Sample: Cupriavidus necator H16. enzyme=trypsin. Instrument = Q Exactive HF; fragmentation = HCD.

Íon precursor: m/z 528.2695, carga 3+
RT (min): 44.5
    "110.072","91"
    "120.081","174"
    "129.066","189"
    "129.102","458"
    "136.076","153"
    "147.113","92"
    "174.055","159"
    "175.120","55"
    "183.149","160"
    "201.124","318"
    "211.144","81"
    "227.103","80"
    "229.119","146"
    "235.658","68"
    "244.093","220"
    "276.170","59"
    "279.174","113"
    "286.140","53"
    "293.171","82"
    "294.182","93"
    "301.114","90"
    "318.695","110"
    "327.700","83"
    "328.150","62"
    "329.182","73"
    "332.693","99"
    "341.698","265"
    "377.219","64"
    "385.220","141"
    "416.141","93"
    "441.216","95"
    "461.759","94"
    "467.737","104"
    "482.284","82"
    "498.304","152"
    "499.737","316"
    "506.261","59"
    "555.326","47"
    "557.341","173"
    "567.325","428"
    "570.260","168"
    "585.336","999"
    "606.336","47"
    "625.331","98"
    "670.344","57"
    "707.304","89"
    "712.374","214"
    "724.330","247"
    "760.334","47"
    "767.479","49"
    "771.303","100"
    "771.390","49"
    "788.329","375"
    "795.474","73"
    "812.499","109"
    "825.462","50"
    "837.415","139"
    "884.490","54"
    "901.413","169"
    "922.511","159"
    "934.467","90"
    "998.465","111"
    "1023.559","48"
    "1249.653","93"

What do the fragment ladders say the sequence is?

Neutral precursor mass: 1581.787 Da, from m/z 528.2695 at charge 3+.

y series from the C-terminal end, starting value H2O + H+ (19.018):
y1 147.113: +128.095 = K
y2 294.182: +147.069 = F
y3 441.216: +147.034 = M(+15.99)
y4 570.260: +129.044 = E
y(n) 788.329: +218.069 = a gap that fits A + M(+15.99), or M + S (order open)
y(n) 901.413: +113.084 = L/I
y(n) 998.465: +97.052 = P
Step from the last y ion to MH+: 584.33 = an unread stretch

b series (read from the N-terminus; start 1.007, a proton):
b(n) 385.220: +384.213 = an unread stretch
b(n) 498.304: +113.084 = L/I
b(n) 585.336: +87.032 = S
b(n) 795.474: +210.138 = a gap that fits L/I + P (order open)

Together the steps give {384.213}LSPL{218.069}EM[+15.9949]FK, with each open stretch written as its mass. I and L are not distinguished.

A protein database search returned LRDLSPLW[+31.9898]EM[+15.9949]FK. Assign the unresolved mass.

Gap 384.213 -> LRD (384.212)
Gap 218.069 -> W[+31.9898] (218.069)
The peptide's calculated mass is 1581.786 Da.

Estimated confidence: very likely, 90%
Fragment ions: Imm-F = 120.081 | y1-H2O = 129.102 | y1 = 147.113 | internal PL-CO = 183.149 | internal LS = 201.124 | internal PL = 211.144 | internal DL = 229.119 | y2-H2O = 276.170 | b5²⁺ = 293.171 | y2 = 294.182 | b6-H2O²⁺ = 332.693 | b6²⁺ = 341.698 | y3-CH4SO = 377.219 | b3 = 385.220 | y3 = 441.216 | y7-CH4SO²⁺ = 467.737 | b4 = 498.304 | y7²⁺ = 499.737 | y4-CH4SO = 506.261 | a5 = 557.341 | b5-H2O = 567.325 | y4 = 570.260 | b5 = 585.336 | y5-CH4SO = 724.330 | a7 = 767.479 | y5-NH3 = 771.303 | y5 = 788.329 | b7 = 795.474 | y6-CH4SO = 837.415 | y6 = 901.413 | y7-CH4SO = 934.467 | y7 = 998.465